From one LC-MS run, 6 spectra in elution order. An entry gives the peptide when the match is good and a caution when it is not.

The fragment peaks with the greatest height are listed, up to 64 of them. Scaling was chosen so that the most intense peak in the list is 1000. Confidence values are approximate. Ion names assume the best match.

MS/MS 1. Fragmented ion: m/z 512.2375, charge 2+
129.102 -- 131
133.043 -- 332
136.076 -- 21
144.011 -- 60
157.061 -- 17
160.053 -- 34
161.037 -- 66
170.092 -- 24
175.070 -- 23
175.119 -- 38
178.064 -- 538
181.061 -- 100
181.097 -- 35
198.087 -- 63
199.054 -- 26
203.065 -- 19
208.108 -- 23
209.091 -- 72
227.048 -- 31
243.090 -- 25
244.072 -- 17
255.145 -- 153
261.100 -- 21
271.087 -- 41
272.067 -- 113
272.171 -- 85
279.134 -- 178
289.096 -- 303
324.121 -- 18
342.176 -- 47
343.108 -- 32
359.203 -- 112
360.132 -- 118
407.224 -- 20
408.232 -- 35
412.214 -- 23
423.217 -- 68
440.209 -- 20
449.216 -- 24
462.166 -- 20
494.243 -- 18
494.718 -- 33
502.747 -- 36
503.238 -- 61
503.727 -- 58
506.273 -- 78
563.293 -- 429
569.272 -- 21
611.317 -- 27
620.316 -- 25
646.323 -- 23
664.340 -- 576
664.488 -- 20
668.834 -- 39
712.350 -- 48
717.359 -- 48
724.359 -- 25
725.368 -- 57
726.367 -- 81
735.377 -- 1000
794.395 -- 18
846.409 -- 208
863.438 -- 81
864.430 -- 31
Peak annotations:
- 133.04: a1
- 175.12: y1
- 255.15: y2-17
- 261.10: a2
- 271.09: b2-18
- 272.07: b2-17
- 272.17: y2
- 289.10: b2
- 342.18: y3-17
- 343.11: b3-17
- 359.20: y3
- 360.13: b3
- 423.22: y8-18^2
- 503.73: prec-17^2
- 506.27: y4
- 563.29: y5
- 646.32: y6-18
- 664.34: y6
- 735.38: y7
- 846.41: y8-17
- 863.44: y8
Sequence: C[Carbamidomethyl]QATGFSPR
Confidence: 0.99

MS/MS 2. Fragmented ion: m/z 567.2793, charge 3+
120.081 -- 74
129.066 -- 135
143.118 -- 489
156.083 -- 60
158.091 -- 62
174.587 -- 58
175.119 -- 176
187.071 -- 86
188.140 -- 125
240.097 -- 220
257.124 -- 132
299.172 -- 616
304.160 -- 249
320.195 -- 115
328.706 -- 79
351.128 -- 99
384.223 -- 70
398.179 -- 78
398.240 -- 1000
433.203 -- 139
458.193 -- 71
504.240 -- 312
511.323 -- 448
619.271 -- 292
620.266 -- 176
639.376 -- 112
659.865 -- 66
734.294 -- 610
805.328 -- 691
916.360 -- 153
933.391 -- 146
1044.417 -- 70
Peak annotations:
- 143.12: a1
- 158.09: y1-17
- 175.12: y1
- 187.07: int(AD)
- 257.12: int(QQ)
- 299.17: b2
- 304.16: y2
- 398.24: b3
- 433.20: y3
- 458.19: y8-18^2
- 504.24: y4
- 511.32: b4
- 619.27: y5
- 639.38: b5
- 734.29: y6
- 805.33: y7
- 916.36: y8-17
- 933.39: y8
- 1044.42: y9-17
Sequence: [Carbamidomethyl]-IQVLQQQADDAEER
Confidence: 0.75

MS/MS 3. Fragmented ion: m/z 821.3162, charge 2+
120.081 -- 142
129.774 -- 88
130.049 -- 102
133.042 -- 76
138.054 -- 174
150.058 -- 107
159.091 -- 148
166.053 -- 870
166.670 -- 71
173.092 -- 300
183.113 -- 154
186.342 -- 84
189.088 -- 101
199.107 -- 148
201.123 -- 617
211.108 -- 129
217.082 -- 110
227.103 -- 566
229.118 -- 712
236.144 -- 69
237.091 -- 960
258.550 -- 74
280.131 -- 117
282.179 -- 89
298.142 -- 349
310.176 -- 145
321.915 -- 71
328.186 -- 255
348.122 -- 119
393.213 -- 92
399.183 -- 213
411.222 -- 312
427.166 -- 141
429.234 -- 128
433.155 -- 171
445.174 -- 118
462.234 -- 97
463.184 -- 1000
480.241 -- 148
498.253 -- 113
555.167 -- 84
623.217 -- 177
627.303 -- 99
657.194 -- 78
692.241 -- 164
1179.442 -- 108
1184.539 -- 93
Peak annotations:
- 133.04: Imm-C(cam)
- 166.05: y1
- 173.09: y2-64
- 189.09: int(TS)
- 199.11: int(PE-28)
- 201.12: a2
- 211.11: b2-18
- 217.08: int(SE)
- 227.10: int(PE)
- 229.12: b2
- 237.09: y2
- 310.18: b3-18
- 328.19: b3
- 348.12: y3-18
- 411.22: b4-18
- 429.23: b4
- 433.16: int(TSED)
- 445.17: y4-18
- 463.18: y4
- 498.25: b5-18
- 623.22: y5
- 627.30: b6-18
- 1179.44: b11
Sequence: EVVTSEDGSDC[Carbamidomethyl]PEAM[Oxidation]
Confidence: 0.99

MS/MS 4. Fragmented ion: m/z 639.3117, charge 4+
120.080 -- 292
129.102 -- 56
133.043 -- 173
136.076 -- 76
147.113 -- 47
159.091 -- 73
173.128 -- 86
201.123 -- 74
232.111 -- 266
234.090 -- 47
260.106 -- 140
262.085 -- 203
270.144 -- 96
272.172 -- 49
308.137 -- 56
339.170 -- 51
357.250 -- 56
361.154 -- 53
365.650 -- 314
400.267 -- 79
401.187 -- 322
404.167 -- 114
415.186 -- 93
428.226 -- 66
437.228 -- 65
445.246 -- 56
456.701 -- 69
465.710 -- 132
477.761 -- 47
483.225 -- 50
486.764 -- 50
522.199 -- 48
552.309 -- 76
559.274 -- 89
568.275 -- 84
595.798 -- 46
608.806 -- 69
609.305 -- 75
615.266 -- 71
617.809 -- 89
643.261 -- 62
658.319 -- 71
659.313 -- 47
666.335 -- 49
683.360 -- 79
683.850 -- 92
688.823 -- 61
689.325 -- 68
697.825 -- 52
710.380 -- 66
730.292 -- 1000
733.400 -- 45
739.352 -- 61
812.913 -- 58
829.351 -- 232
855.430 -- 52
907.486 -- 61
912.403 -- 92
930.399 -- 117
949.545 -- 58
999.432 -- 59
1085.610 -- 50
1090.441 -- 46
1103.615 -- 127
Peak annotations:
- 120.08: Imm-F
- 133.04: Imm-C(cam)
- 173.13: int(VT-28)
- 201.12: int(VT)
- 232.11: int(C[Carbamidomethyl]V-28)
- 234.09: int(TC[Carbamidomethyl]-28)
- 260.11: int(C[Carbamidomethyl]V)
- 262.09: int(TC[Carbamidomethyl])
- 308.14: b5^2
- 361.15: int(VTC[Carbamidomethyl])
- 365.65: b6^2
- 404.17: b3
- 415.19: b7^2
- 445.25: y8-18^2
- 456.70: b8-18^2
- 465.71: b8^2
- 522.20: int(C[Carbamidomethyl]VFD)
- 552.31: y10^2
- 615.27: b5
- 683.36: y12^2
- 730.29: b6
- 812.91: y14^2
- 829.35: b7
- 907.49: y8
- 912.40: b8-18
- 930.40: b8
- 1085.61: y10-18
- 1090.44: b9
- 1103.62: y10
Sequence: SC[Carbamidomethyl]RPNDVTC[Carbamidomethyl]VFDPVHTISHTVI
Confidence: 0.90

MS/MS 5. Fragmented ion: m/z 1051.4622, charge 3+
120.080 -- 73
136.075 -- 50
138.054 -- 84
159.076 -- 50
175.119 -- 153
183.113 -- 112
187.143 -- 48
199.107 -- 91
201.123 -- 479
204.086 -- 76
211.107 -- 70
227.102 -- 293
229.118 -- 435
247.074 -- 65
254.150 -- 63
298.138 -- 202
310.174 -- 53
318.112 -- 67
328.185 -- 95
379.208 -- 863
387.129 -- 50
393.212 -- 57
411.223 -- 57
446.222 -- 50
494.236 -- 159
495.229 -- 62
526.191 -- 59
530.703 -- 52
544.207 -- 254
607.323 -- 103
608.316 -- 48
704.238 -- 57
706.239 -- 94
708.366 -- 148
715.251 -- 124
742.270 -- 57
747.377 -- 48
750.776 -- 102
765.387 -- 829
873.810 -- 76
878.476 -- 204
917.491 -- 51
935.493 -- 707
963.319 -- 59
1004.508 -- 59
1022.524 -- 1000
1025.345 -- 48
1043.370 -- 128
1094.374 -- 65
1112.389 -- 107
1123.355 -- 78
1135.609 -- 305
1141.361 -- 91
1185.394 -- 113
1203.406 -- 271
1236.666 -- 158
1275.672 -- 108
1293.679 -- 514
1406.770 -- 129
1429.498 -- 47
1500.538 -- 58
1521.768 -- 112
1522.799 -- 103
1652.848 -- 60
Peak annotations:
- 120.08: Imm-F
- 159.08: int(GT)
- 175.12: y1
- 199.11: int(PE-28)
- 201.12: a2
- 211.11: b2-18
- 227.10: int(PE)
- 229.12: b2
- 247.07: int(MD)
- 298.14: int(PEA)
- 310.17: b3-18
- 318.11: int(AMD)
- 328.19: b3
- 379.21: y3
- 411.22: b4-18
- 494.24: y4
- 544.21: int(PEAMD)
- 607.32: y5
- 708.37: y6
- 747.38: y7-18
- 765.39: y7
- 878.48: y8
- 917.49: y9-18
- 935.49: y9
- 1004.51: y10-18
- 1022.52: y10
- 1043.37: b10
- 1135.61: y11
- 1185.39: b11-18
- 1203.41: b11
- 1236.67: y12
- 1275.67: y13-18
- 1293.68: y13
- 1406.77: y14
- 1429.50: b13
- 1500.54: b14
- 1652.85: y16
Sequence: EVVTSEDGSDC[Carbamidomethyl]PEAMDLGTLSGIGTLDGFR with an aluminium ion in place of three protons (+23.958 Da); the site is not settled
Confidence: 0.90

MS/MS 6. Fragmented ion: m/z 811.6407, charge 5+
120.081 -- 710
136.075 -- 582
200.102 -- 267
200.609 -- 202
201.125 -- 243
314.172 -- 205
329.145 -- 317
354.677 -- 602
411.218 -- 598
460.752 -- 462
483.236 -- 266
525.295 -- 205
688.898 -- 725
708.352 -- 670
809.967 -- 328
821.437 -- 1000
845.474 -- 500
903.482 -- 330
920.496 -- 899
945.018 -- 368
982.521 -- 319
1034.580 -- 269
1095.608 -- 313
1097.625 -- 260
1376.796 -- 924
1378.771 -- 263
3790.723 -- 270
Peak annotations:
- 136.08: Imm-Y
- 200.10: int(AQ)
- 314.17: int(AEL)
- 329.15: int(QAE)
- 354.68: b6^2
- 411.22: b7^2
- 460.75: b8^2
- 483.24: b4
- 688.90: y12^2
- 708.35: b6
- 809.97: y14^2
- 821.44: b7
- 845.47: y7
- 903.48: b8-17
- 920.50: b8
- 945.02: y17^2
- 982.52: y8
- 1095.61: y9
- 1376.80: y12
Sequence: HLTMPQLVLQGSYDLQDLLAQAELPAILHTELNLQK
Confidence: 0.90

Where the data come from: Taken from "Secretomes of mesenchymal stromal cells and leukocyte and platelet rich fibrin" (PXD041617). The analysed material came from Homo sapiens. Recorded for this sample: material: L-PRF conditioned medium; extract: conditioned medium, 3 kDa ultrafiltration. The proteins had been digested by trypsin. The instrument in this experiment was LTQ Orbitrap Elite; ions were fragmented by HCD.